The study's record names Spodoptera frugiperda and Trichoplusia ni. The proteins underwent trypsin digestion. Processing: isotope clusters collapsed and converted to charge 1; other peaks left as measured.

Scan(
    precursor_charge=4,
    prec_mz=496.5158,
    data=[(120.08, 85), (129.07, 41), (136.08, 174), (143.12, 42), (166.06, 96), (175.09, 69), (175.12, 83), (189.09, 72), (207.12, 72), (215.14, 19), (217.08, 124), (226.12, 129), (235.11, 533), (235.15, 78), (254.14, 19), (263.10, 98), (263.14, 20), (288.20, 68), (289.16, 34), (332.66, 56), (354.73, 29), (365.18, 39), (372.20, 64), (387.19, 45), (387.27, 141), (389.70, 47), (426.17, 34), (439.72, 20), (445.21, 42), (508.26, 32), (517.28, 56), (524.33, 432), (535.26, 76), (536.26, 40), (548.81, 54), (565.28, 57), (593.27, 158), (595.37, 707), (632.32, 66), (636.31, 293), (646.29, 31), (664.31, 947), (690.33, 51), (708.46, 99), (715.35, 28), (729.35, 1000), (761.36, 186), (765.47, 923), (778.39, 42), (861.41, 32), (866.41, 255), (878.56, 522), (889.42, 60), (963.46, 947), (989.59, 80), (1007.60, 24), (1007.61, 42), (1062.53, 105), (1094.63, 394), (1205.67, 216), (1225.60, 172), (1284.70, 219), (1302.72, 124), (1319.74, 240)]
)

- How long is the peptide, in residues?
  Number of residues: 18.

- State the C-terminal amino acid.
  Arginine (R)

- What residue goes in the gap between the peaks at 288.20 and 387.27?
  The separation is 99.07, consistent with valine (V) at residue mass 99.07.

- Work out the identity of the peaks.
  175.12 -> y1 +R; 288.20 -> y2 +I; 387.27 -> y3 +V; 524.33 -> y4 +H; 595.37 -> y5 +A; 708.46 -> y6 +I; 354.73 -> y6^2; 765.47 -> y7 +G; 878.56 -> y8 +L; 1007.60 -> y9 +E; 1094.63 -> y10 +S; 1319.74 -> y12 +PQ; 129.07 -> b2 +AG; 372.20 -> b4 +SR; 535.26 -> b5 +Y; 664.31 -> b6 +E; 332.66 -> b6^2; 761.36 -> b7 +P; 889.42 -> b8 +Q; 445.21 -> b8^2; 989.59 -> y9-H2O; 1205.67 -> y11-NH3; 1302.72 -> y12-NH3; 646.29 -> b6-H2O; 636.31 -> a6; 226.12 -> internal PQ; 387.19 -> internal SELG; 136.08 -> Imm-Y

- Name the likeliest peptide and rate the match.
  1) AGSRYEPQSELGIAHVIR (prob. 99%)

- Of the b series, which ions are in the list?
  b2, b4, b5, b6, b7 and b8.

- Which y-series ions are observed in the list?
  y1, y2, y3, y4, y5, y6, y7, y8, y9, y10 and y12.

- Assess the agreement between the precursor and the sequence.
  By calculation the m/z is 496.5156, which means an error of +0.4 ppm.